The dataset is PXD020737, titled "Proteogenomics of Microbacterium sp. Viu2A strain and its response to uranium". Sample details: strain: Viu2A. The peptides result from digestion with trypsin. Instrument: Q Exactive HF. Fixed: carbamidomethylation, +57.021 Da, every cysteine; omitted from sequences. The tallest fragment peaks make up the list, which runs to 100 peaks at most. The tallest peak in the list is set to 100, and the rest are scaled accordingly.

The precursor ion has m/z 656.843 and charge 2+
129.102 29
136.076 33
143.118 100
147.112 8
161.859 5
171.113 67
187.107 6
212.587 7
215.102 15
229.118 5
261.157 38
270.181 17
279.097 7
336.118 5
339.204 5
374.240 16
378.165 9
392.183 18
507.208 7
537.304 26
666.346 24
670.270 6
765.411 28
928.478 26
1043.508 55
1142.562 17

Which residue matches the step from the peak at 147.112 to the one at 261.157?
A gap of 114.045 fits asparagine (N), residue mass 114.043.

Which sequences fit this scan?
#1 GLVDYVEYLNK [99%]

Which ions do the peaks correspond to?
129.10 y1-H2O; 136.08 Imm-Y; 143.12 a2; 147.11 y1; 171.11 b2; 187.11 internal VD-CO; 215.10 internal VD; 229.12 internal VE; 261.16 y2; 270.18 b3; 279.10 internal DY; 374.24 y3; 378.17 internal VDY; 392.18 internal YVE; 507.21 internal DYVE; 537.30 y4; 666.35 y5; 765.41 y6; 928.48 y7; 1043.51 y8; 1142.56 y9

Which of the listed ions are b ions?
b2 and b3.

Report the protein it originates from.
DNA gyrase subunit B (gyrB, A0AAJ5VBE1, Microbacterium maritypicum), residues 266 to 276.